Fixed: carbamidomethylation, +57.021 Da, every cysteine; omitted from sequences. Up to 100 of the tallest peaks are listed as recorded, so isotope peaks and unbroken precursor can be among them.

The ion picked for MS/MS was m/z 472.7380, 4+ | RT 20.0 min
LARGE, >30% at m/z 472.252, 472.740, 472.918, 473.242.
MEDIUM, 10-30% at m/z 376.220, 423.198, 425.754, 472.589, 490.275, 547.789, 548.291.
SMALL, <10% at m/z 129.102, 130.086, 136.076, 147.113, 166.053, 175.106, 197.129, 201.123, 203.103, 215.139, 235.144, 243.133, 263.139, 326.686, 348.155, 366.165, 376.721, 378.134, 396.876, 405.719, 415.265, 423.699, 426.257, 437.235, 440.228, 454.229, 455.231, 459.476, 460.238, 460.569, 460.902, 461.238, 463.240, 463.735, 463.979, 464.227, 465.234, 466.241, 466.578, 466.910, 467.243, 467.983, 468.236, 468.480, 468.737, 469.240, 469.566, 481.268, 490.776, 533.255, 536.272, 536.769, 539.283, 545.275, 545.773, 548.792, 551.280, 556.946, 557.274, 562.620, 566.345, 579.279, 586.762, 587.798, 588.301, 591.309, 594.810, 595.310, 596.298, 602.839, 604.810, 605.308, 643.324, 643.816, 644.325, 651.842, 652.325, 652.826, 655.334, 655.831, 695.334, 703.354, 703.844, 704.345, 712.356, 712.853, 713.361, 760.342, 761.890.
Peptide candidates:
  TTYVNTNDEVVSHPRR, 0.99
Formula: C79H126N26O28
Calculated monoisotopic mass: 1886.9235 Da
Mass error: -0.3 ppm
Bond coverage: 11 of 15
Residues whose order the peaks leave open: S12-R16
Ion assignments: y5 2+ (326.69), y6 2+ +V (376.22), y7 2+ +V (425.75), y8 2+ +E (490.28), y9 2+ +D (547.79), y10 2+ +N (604.81), y11 2+ +T (655.33), y12 2+ +N (712.36), y13 2+ +V (761.89), y14 3+ +Y (562.62), y15 3+ +T (596.30), b2 +TT (203.10), b3 +Y (366.17), b5 +VN (579.28), y8-H2O 2+ (481.27), y12-H2O 2+ (703.35), y12-NH3 2+ (703.84), b3-H2O (348.16), a2 (175.11), a5 (551.28), precursor-H2O 4+ (468.24), precursor-NH3 4+ (468.48), precursor 4+ (472.74), int(YV-CO) (235.14), int(YV) (263.14), immonium Y (136.08), y6 2+ isotope (376.72), y7 2+ isotope (426.26), y8 2+ isotope (490.78), y9 2+ isotope (548.29), y9 2+ 2nd isotope (548.79), y10 2+ isotope (605.31), y11 2+ isotope (655.83), y12-NH3 2+ isotope (704.35), y12 2+ isotope (712.85), y12 2+ 2nd isotope (713.36)

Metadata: Recorded for this sample: run type: standard. Spectra were acquired by HCD fragmentation. These are synthetic peptides, not a digest.